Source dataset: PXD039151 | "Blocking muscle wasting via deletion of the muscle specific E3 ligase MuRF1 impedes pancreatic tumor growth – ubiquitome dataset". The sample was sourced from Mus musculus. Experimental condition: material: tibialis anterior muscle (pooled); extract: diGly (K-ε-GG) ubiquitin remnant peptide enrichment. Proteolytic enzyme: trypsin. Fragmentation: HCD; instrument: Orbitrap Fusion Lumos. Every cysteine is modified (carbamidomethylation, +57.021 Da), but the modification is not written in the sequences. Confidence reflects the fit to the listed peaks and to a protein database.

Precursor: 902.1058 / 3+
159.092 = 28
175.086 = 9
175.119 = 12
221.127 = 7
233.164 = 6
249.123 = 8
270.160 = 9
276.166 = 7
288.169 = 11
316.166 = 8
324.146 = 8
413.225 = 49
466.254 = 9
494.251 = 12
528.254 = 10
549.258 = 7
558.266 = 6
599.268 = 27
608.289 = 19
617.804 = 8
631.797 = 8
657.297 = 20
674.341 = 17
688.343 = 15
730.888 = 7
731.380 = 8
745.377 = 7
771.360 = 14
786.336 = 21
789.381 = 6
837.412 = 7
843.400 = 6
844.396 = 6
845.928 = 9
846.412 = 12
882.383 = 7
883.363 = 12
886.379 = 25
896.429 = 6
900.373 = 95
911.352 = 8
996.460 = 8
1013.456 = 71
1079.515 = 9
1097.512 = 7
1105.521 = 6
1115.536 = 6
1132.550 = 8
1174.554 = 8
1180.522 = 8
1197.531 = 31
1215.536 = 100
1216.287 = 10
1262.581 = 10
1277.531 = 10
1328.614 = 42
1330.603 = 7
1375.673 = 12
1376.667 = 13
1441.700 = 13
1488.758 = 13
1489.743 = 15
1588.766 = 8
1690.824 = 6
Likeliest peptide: no reliable match
Measured neutral mass: 2703.296 Da